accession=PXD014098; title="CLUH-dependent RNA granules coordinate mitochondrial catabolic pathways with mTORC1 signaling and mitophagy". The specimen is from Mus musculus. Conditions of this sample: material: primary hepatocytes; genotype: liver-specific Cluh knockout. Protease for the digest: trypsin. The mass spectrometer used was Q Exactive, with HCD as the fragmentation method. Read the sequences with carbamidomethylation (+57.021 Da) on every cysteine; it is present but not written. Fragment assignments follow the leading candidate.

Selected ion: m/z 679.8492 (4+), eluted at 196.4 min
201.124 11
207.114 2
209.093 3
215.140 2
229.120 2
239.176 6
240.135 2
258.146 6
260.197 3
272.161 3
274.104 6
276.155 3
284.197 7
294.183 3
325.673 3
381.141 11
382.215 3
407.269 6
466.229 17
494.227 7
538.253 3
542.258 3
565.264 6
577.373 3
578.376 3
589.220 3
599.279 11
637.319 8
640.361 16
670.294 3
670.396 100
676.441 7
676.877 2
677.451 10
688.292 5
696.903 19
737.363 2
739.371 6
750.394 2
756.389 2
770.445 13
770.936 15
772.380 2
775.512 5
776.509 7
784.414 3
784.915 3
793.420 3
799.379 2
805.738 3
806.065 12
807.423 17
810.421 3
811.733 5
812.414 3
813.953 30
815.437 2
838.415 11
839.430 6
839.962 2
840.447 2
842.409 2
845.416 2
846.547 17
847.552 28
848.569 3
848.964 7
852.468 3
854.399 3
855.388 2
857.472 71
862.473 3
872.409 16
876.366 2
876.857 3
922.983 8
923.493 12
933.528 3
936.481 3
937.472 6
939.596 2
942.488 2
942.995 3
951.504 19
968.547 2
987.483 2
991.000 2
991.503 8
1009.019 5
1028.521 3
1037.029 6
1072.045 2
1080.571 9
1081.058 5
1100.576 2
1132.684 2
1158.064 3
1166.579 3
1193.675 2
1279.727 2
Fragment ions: {"y2-18": 258.146, "internal AVT": 272.161, "internal TGD": 274.104, "y2": 276.155, "b3": 284.197, "y4": 542.258, "y5": 599.279, "y11^2": 640.361, "y12^2": 696.903, "y13^2": 770.445, "y23^3": 811.733, "y14^2": 813.953, "y15-17^2": 848.964, "b10-18": 854.399, "b10-17": 855.388, "y15^2": 857.472, "b10": 872.409, "y16^2": 922.983, "y16^2 iso1": 923.493, "b19-18^2": 937.472, "y17-18^2": 942.488, "y17-17^2": 942.995, "y17^2": 951.504, "y19-17^2": 1028.521, "y19^2": 1037.029, "y20-17^2": 1072.045, "y22-17^2": 1158.064, "y22^2": 1166.579, "y11": 1279.727}
Top candidate: IAVTGDSGNGMSSFINALRLIGHEEK
Probability correct: 99%
Modifications: none
Chemical formula: C116H190N34O39S
Error: +1.0 ppm
Share of listed intensity explained: 39%
Observed mass: 2715.368 Da
Probably co-isolated: QPDGIAVVGIFLK, 2+, precursor 678.90. Ions: y2 260.197, y3 407.269, y5 577.373, y6 676.441, y7 775.512, y8 846.547